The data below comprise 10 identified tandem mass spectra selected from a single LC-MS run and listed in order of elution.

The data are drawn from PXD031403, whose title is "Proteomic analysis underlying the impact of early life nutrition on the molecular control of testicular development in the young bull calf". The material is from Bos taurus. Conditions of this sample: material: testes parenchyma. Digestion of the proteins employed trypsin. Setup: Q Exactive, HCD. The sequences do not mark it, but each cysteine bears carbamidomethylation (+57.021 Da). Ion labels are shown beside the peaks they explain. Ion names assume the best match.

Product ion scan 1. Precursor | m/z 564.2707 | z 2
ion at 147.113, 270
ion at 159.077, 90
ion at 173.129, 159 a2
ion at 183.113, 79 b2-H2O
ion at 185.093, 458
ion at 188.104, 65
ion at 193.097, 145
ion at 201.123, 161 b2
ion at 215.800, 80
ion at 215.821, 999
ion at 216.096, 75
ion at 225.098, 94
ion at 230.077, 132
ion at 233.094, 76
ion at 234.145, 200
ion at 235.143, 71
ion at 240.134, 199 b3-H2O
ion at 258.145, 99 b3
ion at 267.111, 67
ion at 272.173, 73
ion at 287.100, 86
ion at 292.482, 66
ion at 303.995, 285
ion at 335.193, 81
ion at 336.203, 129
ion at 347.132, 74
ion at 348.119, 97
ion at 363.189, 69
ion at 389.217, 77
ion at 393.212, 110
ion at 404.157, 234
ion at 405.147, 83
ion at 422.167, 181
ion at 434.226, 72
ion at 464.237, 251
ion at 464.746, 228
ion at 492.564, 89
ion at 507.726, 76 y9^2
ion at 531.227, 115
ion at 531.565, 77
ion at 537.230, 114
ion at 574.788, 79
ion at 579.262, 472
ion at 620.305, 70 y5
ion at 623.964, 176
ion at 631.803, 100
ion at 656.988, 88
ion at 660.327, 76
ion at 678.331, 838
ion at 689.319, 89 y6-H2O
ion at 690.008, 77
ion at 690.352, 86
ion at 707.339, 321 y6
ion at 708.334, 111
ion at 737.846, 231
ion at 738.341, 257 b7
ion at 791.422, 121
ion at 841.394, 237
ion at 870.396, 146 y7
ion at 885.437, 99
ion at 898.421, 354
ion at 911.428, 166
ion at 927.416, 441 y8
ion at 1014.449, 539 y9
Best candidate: ISGYSTEQSR, secure, 99%
Backbone bonds with an ion: 6 of 9; Organism: Bos taurus; Stretches of unproven order: T6-E7, Q8-R10
Probably co-isolated: GGDGYVDTESK (2+, m/z 564.25): y1 147.113, b3 230.077, y2 234.145, b4 287.100, y3 363.189, y4 464.237, y5 579.262, y6 678.331, y7 841.394, y8 898.421

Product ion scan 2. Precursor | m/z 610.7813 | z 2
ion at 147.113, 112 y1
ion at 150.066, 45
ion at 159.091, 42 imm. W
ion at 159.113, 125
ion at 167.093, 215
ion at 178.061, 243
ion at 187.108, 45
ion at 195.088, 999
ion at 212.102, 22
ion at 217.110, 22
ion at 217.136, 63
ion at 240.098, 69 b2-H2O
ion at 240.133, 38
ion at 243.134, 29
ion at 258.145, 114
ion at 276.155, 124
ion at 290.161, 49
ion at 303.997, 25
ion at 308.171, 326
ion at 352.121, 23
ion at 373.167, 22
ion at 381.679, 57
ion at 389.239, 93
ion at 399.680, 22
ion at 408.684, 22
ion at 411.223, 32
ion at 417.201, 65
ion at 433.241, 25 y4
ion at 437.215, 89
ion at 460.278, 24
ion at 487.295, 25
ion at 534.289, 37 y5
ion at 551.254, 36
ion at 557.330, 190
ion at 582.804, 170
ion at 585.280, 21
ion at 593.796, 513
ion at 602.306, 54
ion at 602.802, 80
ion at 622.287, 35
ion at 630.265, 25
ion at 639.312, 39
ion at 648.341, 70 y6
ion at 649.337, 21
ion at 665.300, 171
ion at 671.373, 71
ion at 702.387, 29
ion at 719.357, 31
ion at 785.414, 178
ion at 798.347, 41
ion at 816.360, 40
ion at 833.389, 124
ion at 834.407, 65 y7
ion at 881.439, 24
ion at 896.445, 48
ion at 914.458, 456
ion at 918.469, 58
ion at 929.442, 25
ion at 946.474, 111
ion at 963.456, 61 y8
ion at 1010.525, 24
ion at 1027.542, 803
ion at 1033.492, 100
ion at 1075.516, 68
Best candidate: EQEWNTTNAK, probable, 90%
Backbone bonds with an ion: 6 of 9; Organism: Bos taurus; Stretches of unproven order: E1-Q2, T7-A9
Probably co-isolated: GHLENNPALEK (2+, m/z 611.31): b2 195.088, y2 276.155, b3 308.171, y3 389.239, b4 437.215, y4 460.278, b5 551.254, y5 557.330, b6 665.300, y6 671.373, y7 785.414, b8 833.389, y8 914.458, b9 946.474, y9 1027.542, b10 1075.516

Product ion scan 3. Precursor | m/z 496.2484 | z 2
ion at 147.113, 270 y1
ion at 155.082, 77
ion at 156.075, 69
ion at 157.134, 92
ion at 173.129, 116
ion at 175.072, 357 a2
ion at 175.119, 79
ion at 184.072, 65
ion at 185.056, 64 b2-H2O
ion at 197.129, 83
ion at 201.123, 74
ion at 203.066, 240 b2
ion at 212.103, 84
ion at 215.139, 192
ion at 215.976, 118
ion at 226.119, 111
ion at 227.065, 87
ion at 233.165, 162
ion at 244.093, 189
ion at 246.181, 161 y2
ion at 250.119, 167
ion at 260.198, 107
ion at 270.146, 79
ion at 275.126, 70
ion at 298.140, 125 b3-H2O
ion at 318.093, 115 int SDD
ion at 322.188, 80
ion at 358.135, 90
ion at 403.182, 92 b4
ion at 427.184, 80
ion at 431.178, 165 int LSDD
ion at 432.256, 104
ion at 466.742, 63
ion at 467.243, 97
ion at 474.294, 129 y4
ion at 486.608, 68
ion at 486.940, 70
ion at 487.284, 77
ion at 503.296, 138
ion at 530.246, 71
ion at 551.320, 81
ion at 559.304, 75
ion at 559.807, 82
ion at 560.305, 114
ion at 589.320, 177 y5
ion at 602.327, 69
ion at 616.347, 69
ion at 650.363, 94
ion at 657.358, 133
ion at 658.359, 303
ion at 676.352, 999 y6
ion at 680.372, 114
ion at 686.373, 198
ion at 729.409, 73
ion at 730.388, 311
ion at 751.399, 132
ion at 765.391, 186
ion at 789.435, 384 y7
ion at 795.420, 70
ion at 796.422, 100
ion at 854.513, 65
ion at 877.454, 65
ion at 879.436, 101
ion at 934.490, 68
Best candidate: DSLSDDIVK, probable, 90%
Backbone bonds with an ion: 6 of 8; Organism: Bos taurus; Stretches of unproven order: D1-S2, D6-I7

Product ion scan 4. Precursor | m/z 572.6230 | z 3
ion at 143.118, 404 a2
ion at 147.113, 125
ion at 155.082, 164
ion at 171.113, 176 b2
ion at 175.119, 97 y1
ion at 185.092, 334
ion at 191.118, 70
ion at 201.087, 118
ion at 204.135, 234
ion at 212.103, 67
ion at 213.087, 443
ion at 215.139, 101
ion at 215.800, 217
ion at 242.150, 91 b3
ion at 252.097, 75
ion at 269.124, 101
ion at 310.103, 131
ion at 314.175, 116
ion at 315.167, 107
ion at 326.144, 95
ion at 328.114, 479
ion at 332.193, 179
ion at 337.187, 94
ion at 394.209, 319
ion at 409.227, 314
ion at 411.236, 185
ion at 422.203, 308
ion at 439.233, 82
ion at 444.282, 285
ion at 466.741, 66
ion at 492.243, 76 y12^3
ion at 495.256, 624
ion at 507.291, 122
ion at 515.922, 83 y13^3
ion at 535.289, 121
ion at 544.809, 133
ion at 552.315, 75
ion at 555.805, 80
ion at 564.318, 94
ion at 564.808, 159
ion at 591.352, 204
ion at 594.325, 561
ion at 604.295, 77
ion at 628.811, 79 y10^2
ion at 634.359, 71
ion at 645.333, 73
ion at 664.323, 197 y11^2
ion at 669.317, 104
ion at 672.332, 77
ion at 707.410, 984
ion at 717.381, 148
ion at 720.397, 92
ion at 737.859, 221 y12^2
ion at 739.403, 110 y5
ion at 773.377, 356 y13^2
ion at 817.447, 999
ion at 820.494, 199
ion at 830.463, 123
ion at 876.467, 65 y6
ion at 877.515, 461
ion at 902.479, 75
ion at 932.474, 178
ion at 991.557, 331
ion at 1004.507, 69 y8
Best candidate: GIAFADHGAHWQLHR, probable, 90%
Backbone bonds with an ion: 8 of 14; Stretches of unproven order: G1-I2, D6-H7, G8-A9, W11-H14
Probably co-isolated: GPNGLLVYQGK (2+, m/z 573.32): y1 147.113, b2 155.082, y2 204.135, b3 269.124, b4 326.144, y3 332.193, b5 439.233, y4 495.256, b6 552.315, y5 594.325, y6 707.410, y7 820.494, y8 877.515, y9 991.557

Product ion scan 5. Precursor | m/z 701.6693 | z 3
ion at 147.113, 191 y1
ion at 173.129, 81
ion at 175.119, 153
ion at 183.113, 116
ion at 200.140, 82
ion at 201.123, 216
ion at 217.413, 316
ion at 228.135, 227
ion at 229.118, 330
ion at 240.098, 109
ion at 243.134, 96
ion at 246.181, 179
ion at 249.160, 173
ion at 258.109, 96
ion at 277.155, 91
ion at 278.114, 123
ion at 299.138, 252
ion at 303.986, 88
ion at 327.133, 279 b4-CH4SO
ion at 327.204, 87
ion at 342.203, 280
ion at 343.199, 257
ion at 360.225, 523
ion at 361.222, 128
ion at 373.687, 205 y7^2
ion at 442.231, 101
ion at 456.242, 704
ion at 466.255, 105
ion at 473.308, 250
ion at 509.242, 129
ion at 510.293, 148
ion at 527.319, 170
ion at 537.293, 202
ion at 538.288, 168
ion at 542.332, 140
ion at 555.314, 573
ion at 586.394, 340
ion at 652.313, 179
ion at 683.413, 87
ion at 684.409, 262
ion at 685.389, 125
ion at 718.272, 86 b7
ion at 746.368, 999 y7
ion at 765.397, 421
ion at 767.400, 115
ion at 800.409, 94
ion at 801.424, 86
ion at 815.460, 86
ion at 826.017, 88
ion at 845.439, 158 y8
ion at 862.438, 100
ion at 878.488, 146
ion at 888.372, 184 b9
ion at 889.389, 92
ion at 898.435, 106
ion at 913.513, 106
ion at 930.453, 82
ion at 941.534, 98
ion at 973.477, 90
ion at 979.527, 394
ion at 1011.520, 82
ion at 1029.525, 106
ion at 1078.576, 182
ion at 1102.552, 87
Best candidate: M[+15.9949]GGETPELGLEQVPQDASTK, probable, 90%
Backbone bonds with an ion: 5 of 19; Organism: Bos taurus; Stretches of unproven order: M1-E7, L8-G9, L10-Q12, P14-T19

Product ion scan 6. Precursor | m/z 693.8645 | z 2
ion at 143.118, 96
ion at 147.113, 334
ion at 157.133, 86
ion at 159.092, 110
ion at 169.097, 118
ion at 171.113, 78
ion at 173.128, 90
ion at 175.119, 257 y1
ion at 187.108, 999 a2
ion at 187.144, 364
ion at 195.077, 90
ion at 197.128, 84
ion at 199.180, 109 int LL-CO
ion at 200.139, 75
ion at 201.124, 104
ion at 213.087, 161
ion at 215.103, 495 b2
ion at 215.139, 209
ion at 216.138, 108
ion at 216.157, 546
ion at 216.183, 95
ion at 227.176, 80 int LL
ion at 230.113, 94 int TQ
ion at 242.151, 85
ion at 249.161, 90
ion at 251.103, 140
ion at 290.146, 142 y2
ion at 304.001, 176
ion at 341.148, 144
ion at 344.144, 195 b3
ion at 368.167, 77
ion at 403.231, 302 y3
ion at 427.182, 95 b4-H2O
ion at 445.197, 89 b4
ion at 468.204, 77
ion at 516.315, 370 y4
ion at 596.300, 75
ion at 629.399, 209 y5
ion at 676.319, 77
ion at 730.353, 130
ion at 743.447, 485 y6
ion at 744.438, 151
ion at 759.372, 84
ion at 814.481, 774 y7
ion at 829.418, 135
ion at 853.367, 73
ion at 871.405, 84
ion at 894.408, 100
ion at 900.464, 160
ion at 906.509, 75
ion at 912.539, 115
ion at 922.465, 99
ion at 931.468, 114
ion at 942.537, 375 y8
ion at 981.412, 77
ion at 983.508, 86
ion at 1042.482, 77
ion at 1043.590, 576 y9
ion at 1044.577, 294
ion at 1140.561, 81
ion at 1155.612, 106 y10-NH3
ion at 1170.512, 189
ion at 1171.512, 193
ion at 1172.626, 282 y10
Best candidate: DVETQANLLLDR, secure, 99%
Backbone bonds with an ion: 10 of 11; Organism: Bos taurus; Stretches of unproven order: D1-V2

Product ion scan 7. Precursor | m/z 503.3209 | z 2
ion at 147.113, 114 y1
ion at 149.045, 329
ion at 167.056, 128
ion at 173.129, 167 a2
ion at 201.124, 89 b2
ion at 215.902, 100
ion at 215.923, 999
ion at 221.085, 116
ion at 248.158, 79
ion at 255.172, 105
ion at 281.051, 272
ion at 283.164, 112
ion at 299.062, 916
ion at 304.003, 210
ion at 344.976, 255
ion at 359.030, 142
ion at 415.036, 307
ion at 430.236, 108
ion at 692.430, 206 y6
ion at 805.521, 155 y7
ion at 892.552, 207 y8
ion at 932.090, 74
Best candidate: ISIGYLLVK, secure, 99%
Backbone bonds with an ion: 4 of 8; Organism: Bos taurus; Stretches of unproven order: G4-V8

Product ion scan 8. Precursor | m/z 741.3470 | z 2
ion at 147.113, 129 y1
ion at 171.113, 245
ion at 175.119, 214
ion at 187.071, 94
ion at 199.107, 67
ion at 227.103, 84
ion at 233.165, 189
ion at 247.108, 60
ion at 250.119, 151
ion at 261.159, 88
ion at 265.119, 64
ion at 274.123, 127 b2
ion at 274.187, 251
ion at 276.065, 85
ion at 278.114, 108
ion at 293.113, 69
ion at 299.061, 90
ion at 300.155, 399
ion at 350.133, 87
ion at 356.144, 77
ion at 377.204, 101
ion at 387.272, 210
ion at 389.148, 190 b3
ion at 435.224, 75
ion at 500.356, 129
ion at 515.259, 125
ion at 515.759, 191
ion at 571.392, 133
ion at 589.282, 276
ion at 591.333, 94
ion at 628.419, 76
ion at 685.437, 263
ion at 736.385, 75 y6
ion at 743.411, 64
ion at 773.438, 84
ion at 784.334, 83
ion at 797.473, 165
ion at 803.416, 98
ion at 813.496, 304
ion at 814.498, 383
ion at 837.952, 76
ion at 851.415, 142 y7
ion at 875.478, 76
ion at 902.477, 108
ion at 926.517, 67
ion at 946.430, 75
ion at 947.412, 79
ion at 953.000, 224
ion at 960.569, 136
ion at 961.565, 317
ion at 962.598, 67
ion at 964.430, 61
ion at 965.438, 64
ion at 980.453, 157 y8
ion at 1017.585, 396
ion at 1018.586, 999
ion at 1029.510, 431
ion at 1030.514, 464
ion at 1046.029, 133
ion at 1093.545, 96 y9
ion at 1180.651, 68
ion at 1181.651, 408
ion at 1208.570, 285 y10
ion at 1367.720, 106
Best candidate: LCDLEDFVDDLK, probable, 90%
Backbone bonds with an ion: 6 of 11; Organism: Bos taurus; Stretches of unproven order: L1-C2, F7-L11
Probably co-isolated: LGEYGFQNALIVR (2+, m/z 740.40): b2 171.113, y1 175.119, y2 274.187, b3 300.155, y3 387.272, y4 500.356, y5 571.392, y6 685.437, y7 813.496, y8 960.569, y9 1017.585, y10 1180.651

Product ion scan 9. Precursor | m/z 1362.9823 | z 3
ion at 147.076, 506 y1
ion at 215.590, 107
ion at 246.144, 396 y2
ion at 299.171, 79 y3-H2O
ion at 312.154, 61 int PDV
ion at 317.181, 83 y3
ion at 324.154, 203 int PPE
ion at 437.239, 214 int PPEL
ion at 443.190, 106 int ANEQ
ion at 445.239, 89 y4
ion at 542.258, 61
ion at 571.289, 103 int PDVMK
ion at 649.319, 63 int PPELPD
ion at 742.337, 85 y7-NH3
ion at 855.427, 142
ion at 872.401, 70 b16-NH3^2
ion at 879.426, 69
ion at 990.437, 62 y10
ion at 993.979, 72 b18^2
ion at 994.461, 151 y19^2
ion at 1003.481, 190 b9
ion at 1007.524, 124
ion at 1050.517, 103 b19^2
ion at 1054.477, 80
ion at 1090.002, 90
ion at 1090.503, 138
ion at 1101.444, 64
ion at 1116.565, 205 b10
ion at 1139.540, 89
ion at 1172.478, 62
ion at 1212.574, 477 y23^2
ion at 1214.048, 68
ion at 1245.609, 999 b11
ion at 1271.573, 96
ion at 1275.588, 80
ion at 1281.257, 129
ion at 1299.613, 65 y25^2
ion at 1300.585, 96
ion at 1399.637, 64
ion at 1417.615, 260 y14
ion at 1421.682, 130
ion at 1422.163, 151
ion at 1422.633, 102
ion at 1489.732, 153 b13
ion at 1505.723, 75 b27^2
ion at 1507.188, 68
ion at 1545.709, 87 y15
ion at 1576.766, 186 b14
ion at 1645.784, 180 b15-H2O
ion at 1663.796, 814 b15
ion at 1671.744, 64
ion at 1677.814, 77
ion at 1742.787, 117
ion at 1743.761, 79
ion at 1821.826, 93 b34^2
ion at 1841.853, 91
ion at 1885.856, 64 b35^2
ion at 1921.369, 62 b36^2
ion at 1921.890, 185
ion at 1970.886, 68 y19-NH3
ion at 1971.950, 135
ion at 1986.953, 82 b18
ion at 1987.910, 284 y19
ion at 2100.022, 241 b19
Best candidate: ADEAFEALRIEPFSSPPELPDVMKPQDSGSSANEQAVQ, probable, 90%
Backbone bonds with an ion: 16 of 37; Stretches of unproven order: A1-R9, P12-F13, P16-E18, P20-M23, P25-D27, G29-E34

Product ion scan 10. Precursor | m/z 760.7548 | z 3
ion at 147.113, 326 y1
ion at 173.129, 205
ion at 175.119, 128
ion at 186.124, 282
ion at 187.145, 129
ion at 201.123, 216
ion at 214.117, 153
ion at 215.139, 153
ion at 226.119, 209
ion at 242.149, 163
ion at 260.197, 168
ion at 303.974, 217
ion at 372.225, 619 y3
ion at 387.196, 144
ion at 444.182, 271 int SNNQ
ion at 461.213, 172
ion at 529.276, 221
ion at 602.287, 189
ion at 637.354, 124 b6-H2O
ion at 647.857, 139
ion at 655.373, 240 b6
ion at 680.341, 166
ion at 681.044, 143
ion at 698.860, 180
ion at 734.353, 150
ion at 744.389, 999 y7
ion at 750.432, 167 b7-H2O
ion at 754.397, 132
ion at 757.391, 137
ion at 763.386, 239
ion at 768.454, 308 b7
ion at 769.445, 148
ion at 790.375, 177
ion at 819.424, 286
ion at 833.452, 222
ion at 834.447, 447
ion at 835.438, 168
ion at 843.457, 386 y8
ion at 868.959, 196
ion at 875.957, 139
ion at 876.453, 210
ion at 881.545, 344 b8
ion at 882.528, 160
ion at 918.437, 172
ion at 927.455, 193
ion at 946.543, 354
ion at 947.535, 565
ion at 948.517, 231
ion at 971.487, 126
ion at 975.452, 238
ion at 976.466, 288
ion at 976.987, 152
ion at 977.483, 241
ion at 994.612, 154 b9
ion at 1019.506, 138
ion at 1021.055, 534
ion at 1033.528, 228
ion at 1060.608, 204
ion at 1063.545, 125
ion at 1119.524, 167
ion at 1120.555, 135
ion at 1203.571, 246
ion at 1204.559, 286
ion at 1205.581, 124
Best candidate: IPTLETILISNNQVGSLDPQK, probable, 90%
Backbone bonds with an ion: 8 of 20; Organism: Bos taurus; Stretches of unproven order: I1-T6, S10-Q13, G15-D18, P19-Q20